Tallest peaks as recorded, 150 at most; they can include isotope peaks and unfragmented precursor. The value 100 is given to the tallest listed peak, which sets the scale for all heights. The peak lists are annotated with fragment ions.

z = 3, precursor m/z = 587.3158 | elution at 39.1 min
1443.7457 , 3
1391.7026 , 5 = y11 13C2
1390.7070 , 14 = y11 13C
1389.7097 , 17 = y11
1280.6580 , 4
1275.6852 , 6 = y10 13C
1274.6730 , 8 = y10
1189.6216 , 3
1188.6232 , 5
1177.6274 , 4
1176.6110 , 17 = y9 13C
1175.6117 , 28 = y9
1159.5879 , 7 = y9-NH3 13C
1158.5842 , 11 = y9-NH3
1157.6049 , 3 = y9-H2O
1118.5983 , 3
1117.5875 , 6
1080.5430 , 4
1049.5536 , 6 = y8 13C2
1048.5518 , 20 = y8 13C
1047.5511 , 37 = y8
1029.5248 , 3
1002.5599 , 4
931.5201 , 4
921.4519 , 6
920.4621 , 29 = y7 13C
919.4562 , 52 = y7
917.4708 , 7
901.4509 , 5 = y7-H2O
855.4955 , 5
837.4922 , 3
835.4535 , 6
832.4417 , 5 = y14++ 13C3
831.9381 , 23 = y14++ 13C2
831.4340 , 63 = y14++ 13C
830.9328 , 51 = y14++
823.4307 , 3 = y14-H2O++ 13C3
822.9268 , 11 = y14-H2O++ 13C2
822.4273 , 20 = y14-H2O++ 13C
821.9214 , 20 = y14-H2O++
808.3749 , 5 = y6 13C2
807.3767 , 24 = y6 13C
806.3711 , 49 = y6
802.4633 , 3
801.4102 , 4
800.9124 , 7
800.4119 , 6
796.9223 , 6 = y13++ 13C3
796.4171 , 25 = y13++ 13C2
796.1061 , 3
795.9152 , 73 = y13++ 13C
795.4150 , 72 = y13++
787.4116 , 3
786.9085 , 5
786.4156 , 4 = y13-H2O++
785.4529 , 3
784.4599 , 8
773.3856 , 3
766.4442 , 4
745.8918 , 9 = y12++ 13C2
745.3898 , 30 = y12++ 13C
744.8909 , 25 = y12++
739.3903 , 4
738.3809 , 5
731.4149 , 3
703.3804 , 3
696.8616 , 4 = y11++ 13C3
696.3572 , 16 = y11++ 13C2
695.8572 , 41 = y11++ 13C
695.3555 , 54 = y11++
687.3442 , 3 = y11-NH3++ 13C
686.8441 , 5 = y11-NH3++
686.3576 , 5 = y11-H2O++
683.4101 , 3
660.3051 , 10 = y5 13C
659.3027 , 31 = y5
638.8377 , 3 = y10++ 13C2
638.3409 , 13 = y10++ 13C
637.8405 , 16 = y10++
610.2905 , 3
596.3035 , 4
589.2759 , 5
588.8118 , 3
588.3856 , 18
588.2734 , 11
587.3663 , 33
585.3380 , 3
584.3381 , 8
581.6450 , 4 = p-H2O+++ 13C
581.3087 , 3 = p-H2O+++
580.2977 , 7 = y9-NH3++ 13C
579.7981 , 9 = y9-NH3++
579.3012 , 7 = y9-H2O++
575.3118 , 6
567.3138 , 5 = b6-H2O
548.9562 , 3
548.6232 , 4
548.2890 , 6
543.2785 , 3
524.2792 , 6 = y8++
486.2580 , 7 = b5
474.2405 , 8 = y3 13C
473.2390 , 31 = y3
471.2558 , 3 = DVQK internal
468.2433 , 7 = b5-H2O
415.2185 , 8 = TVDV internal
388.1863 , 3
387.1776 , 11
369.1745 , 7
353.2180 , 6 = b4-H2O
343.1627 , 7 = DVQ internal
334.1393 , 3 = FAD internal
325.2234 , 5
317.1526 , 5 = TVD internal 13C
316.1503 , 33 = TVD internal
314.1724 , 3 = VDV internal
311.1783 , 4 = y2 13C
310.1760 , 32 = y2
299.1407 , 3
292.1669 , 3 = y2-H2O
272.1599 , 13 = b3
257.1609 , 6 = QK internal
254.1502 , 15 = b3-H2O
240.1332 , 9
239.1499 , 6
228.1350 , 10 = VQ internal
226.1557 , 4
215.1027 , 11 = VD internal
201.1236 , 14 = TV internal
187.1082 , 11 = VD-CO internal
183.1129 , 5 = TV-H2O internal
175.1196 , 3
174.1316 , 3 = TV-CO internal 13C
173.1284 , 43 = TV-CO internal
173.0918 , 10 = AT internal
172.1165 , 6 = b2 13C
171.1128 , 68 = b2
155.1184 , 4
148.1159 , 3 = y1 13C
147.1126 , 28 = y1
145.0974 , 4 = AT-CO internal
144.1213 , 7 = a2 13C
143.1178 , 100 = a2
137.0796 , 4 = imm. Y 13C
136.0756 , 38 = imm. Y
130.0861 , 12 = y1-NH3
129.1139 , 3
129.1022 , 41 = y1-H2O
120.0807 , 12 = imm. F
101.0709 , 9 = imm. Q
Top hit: VATVDVQKLFADYYK
Match probability: 0.99
Lower-ranked matches: none
PTMs: none; Molecular formula: C83H126N18O24; Monoisotopic mass: 1758.9192 Da; Error: +3.6 ppm; Cleavages seen: 13 of 14; Residues the ladder does not order: A11-D12

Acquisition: The sample originates from Akkermansia muciniphila ATCC BAA-835. Sample details: strain: MucT (ATCC BAA-835); material: cells; medium: basal medium; treatment: vehicle control; time: 21 h. The proteins had been digested by trypsin. How were the spectra acquired? On Orbitrap Exploris 480, using HCD.